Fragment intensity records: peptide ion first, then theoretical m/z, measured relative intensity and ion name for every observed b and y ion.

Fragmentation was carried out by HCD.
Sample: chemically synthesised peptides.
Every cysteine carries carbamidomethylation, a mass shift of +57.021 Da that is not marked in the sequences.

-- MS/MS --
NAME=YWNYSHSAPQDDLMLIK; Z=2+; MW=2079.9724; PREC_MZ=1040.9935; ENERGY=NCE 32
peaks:
147.113 / 0.54 <y1>
260.197 / 0.62 <y2>
350.150 / 0.75 <b2>
373.281 / 0.40 <y3>
464.193 / 0.53 <b3>
504.321 / 0.33 <y4>
617.405 / 0.26 <y5>
617.767 / 0.07 <b10 2+>
627.256 / 0.13 <b4>
675.281 / 0.06 <b11 2+>
684.353 / 0.13 <y12 2+>
714.288 / 0.08 <b5>
727.869 / 0.07 <y13 2+>
732.432 / 0.20 <y6>
732.794 / 0.81 <b12 2+>
789.336 / 0.49 <b13 2+>
809.401 / 0.11 <y14 2+>
847.459 / 0.08 <y7>
851.347 / 0.23 <b6>
854.857 / 0.11 <b14 2+>
866.422 / 0.21 <y15 2+>
911.399 / 0.05 <b15 2+>
938.379 / 0.32 <b7>
959.462 / 0.10 <y16 2+>
975.518 / 0.04 <y8>
1009.416 / 0.83 <b8>
1072.571 / 1.00 <y9>
1143.608 / 0.36 <y10>
1230.640 / 0.52 <y11>
1234.528 / 0.06 <b10>
1349.555 / 0.09 <b11>
1367.699 / 0.34 <y12>
1454.731 / 0.31 <y13>
1464.582 / 0.24 <b12>
1577.666 / 0.25 <b13>
1617.794 / 0.04 <y14>
1708.706 / 0.20 <b14>
1731.837 / 0.08 <y15>

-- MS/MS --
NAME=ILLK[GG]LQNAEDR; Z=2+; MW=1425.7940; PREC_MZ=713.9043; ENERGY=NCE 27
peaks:
175.119 / 0.11 <y1>
227.175 / 0.45 <b2>
290.146 / 0.12 <y2>
340.259 / 0.08 <b3>
419.188 / 0.08 <y3>
490.226 / 0.12 <y4>
544.278 / 0.35 <y8 2+>
582.397 / 0.24 <b4>
600.820 / 1.00 <y9 2+>
604.269 / 0.33 <y5>
657.362 / 0.37 <y10 2+>
695.481 / 0.18 <b5>
732.327 / 0.56 <y6>
823.540 / 0.07 <b6>
845.411 / 1.00 <y7>
937.583 / 0.03 <b7>
1008.620 / 0.03 <b8>
1087.549 / 0.52 <y8>
1137.663 / 0.03 <b9>
1200.633 / 0.40 <y9>
1252.690 / 0.03 <b10>

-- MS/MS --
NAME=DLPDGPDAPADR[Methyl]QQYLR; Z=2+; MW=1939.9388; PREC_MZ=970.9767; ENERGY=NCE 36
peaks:
175.119 / 0.12 <y1>
451.266 / 0.01 <y3>
579.325 / 0.03 <y4>
580.812 / 0.05 <y9 2+>
616.331 / 1.00 <y10 2+>
673.844 / 0.03 <y11 2+>
707.383 / 0.04 <y5>
722.371 / 0.01 <y12 2+>
750.881 / 0.90 <y13 2+>
808.395 / 0.03 <y14 2+>
856.921 / 0.06 <y15 2+>
877.500 / 0.03 <y6>
913.463 / 0.21 <y16 2+>

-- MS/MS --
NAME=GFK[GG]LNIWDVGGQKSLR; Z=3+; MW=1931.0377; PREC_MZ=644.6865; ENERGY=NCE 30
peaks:
175.119 / 0.07 <y1>
205.097 / 0.08 <b2>
288.203 / 0.02 <y2>
316.198 / 0.01 <y5 2+>
344.709 / 0.04 <y6 2+>
373.219 / 0.16 <y7 2+>
375.235 / 0.10 <y3>
422.754 / 0.35 <y8 2+>
447.235 / 0.52 <b3>
480.267 / 0.14 <y9 2+>
503.330 / 0.06 <y4>
544.780 / 0.03 <b8 2+>
560.319 / 0.14 <b4>
573.307 / 0.47 <y10 2+>
629.849 / 0.22 <y11 2+>
631.389 / 0.04 <y5>
674.362 / 0.06 <b5>
686.870 / 0.69 <y12 2+>
688.410 / 0.13 <y6>
743.412 / 1.00 <y13 2+>
745.432 / 0.57 <y7>
787.446 / 0.13 <b6>
844.500 / 0.24 <y8>
864.481 / 0.35 <y14 2+>
959.527 / 0.35 <y9>
973.525 / 0.01 <b7>
1088.552 / 0.05 <b8>
1145.606 / 0.21 <y10>
1258.690 / 0.02 <y11>
1372.733 / 0.02 <y12>

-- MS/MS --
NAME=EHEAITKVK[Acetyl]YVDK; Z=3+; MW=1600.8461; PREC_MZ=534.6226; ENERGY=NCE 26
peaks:
147.113 / 0.14 <y1>
262.140 / 0.09 <y2>
267.109 / 0.27 <b2>
361.208 / 0.03 <y3>
396.151 / 0.09 <b3>
397.226 / 0.09 <y6 2+>
454.745 / 0.02 <b8 2+>
461.274 / 0.08 <y7 2+>
467.188 / 0.06 <b4>
511.798 / 0.22 <y8 2+>
524.271 / 0.11 <y4>
539.798 / 0.03 <b9 2+>
568.340 / 0.18 <y9 2+>
580.273 / 0.07 <b5>
603.858 / 0.44 <y10 2+>
621.330 / 0.03 <b10 2+>
668.380 / 1.00 <y11 2+>
670.864 / 0.03 <b11 2+>
681.320 / 0.05 <b6>
694.377 / 0.20 <y5>
728.378 / 0.11 <b12 2+>
736.909 / 0.03 <y12 2+>
793.445 / 0.19 <y6>
809.415 / 0.02 <b7>
921.540 / 0.05 <y7>
1022.588 / 0.05 <y8>